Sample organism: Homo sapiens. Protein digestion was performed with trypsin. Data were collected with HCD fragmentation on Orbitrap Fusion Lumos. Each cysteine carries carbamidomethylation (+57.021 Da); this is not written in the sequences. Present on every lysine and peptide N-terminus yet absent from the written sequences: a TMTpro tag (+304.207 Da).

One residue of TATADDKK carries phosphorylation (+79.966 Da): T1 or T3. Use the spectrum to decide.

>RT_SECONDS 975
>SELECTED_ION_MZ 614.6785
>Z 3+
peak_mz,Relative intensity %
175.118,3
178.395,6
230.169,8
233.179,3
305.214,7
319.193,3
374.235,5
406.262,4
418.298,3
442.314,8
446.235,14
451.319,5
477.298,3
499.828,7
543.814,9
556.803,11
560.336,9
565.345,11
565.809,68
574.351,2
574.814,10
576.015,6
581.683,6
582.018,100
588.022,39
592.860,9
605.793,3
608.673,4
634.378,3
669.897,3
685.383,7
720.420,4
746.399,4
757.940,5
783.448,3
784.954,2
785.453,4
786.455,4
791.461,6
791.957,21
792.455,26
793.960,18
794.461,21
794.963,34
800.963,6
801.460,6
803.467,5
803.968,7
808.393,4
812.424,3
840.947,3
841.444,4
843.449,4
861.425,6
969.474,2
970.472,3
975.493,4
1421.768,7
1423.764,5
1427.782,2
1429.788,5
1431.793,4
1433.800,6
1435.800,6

So it is T3: TAT(ph)ADDKK. The signal assigned to b1 at 406.262 and b2 at 477.298 is compatible with T3 and not with T1.

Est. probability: 99%
Annotation:
- intact tag, 305.214
- b1, 406.262
- y2^2, 442.314
- y1, 451.319
- b2, 477.298
- y3^2, 499.828
- b3-H3PO4, 560.336
- precursor-H3PO4^3, 582.018
- y5^2, 592.860
- precursor-H2O^3, 608.673
- y6-H3PO4^2, 634.378
- y7-H3PO4^2, 669.897
- b5-H3PO4, 746.399
- b6-H3PO4, 861.425